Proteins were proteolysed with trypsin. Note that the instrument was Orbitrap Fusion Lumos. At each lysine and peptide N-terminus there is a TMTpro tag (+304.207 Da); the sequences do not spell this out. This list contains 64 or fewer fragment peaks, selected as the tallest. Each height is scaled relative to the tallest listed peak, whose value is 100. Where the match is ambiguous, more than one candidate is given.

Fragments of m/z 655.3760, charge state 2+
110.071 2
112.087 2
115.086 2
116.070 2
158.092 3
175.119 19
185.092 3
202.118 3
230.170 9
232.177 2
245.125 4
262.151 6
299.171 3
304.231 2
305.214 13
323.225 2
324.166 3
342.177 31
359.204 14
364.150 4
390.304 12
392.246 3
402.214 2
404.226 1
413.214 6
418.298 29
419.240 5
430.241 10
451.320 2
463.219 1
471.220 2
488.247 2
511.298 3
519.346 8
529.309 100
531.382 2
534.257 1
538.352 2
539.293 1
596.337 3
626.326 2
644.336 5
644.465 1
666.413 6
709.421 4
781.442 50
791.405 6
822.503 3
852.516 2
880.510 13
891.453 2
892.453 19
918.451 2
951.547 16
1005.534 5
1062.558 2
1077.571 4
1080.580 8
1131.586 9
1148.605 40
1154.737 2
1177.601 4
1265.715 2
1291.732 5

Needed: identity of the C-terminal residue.
R = arginine.

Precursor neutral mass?
Take the m/z, subtract 1.00728, multiply what remains by 2, and you get 1308.737 Da.

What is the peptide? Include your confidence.
ITFDVAPSR
Confidence: 0.99

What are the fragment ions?
175.119 y1+; 262.151 y2+; 359.204 y3+; 430.241 y4+; 529.309 y5+; 644.336 y6+; 791.405 y7+; 892.453 y8+; 418.298 b1+; 519.346 b2+; 666.413 b3+; 781.442 b4+; 880.510 b5+; 951.547 b6+; 158.092 y1-NH3+; 245.125 y2-NH3+; 342.177 y3-NH3+; 413.214 y4-NH3+; 511.298 y5-H2O+; 626.326 y6-H2O+; 390.304 a1+; 852.516 a5+; 185.092 PS internal; 364.150 TFD internal; 463.219 TFDV internal; 112.087 immonium R-NH3; 305.214 tag ion

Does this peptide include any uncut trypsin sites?
It has none.